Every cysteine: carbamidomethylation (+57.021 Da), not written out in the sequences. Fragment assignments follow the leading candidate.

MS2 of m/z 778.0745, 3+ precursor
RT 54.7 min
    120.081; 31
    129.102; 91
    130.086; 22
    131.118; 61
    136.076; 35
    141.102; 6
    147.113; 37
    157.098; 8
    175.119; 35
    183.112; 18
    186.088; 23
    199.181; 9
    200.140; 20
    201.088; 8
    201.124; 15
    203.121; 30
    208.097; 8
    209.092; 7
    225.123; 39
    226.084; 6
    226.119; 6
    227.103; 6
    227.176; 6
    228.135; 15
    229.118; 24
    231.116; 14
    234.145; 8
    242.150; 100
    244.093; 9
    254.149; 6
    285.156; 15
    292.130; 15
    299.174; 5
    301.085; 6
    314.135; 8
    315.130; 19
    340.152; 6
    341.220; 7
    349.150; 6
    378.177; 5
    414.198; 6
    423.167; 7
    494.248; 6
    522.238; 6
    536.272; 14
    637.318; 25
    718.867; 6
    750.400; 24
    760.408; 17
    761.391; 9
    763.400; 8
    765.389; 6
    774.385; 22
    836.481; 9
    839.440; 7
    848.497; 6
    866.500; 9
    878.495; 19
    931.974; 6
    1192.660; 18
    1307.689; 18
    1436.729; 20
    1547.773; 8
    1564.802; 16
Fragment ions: y1-H2O (129.102); y1-NH3 (130.086); y1 (147.113); b2-NH3 (225.123); y2 (234.145); b2 (242.150); internal ANI (299.174); internal EAN (315.130); b3 (341.220); internal VEAN (414.198); y6 (536.272); y7 (637.318); y15 2+ (718.867); y8 (750.400); y16-NH3 2+ (774.385); y17 2+ (839.440); y9 (878.495); y19 2+ (931.974); y13 (1192.660); y14 (1307.689); y15 (1436.729); y16-NH3 (1547.773); y16 (1564.802)
Rank 1: LQVEANIQEDGTGVKLTGTGSSK - very strong
Modifications: none; Chemical formula: C97H166N28O38; Monoisotopic mass: 2331.1918 Da; Intensity explained: 49%; Bonds covered: 14 of 22; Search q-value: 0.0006

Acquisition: The protein sample was treated with trypsin for digestion. Measured on Q Exactive.